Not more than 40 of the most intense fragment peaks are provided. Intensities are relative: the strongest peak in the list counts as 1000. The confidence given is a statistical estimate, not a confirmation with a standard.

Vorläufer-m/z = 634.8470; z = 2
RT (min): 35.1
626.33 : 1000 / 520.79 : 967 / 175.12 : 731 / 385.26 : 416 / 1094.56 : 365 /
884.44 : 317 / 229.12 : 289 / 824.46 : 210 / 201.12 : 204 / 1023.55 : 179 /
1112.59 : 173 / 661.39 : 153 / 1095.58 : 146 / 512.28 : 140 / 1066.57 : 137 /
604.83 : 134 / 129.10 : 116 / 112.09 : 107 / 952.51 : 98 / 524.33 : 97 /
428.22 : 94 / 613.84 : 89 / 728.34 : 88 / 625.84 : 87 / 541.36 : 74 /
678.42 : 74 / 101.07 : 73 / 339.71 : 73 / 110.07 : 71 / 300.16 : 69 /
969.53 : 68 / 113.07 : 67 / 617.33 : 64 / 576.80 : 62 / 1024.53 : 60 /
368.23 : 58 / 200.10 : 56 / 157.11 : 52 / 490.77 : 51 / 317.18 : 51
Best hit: VEAQYHRPIR, very high, 99%
Calculated monoisotopic mass: 1267.6786 Da
Mass error: +0.7 ppm
Explained intensity: 87%
Bond coverage: 7 of 9
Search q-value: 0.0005
Neutral mass: 1267.679 Da
Specificity: one end was not made by the enzyme
Assignments: 626.33 (parent-NH3²⁺); 520.79 (y8²⁺); 175.12 (y1); 385.26 (y3); 1094.56 (b9); 884.44 (b7); 229.12 (b2); 824.46 (y6-NH3); 201.12 (a2); 1023.55 (y8-NH3); 661.39 (y5-NH3); 512.28 (y8-NH3²⁺); 1066.57 (a9); 112.09 (imm(R-NH3)); 952.51 (y7-NH3); 524.33 (y4-NH3); 428.22 (b4); 728.34 (b6); 625.84 (parent-H2O²⁺); 541.36 (y4); 678.42 (y5); 101.07 (imm(Q)); 339.71 (y5²⁺); 110.07 (imm(H)); 300.16 (b3); 969.53 (y7); 576.80 (y9-NH3²⁺); 368.23 (y3-NH3); 200.10 (internal AQ); 157.11 (y1-H2O)

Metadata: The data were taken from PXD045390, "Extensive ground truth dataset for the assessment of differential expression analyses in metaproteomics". The peptides come from proteins digested with trypsin. Fragmentation by HCD; spectra measured on Orbitrap Exploris 480.